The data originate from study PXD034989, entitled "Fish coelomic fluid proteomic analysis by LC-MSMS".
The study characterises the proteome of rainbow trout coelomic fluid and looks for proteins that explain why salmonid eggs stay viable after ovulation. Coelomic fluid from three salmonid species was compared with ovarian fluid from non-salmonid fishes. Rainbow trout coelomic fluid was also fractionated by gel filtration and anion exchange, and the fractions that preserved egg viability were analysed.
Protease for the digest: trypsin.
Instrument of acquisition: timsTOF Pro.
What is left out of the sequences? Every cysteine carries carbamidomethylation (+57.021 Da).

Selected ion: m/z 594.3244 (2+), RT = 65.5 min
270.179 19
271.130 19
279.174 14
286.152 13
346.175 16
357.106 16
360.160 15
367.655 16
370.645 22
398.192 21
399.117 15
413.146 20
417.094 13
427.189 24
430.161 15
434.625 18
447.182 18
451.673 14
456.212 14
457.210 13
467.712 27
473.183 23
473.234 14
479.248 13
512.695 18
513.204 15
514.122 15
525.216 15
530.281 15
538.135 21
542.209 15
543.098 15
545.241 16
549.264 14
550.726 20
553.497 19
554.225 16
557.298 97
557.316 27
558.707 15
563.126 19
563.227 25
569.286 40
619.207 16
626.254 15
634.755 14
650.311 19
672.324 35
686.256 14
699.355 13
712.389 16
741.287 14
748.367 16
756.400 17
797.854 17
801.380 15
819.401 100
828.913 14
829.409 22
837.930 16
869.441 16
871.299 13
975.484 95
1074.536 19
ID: IVGVFDIGPDR, probability 0.99
Mods: none; Elemental formula: C54H86N14O16; Calculated monoisotopic mass: 1186.6346 Da; Precursor mass error: -0.3 ppm; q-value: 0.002; Measured neutral mass: 1186.634 Da
Labelled peaks: 270.179 b3; 427.189 y4-17; 557.298 y5; 672.324 y6; 801.380 y7-18; 819.401 y7; 975.484 y9; 1074.536 y10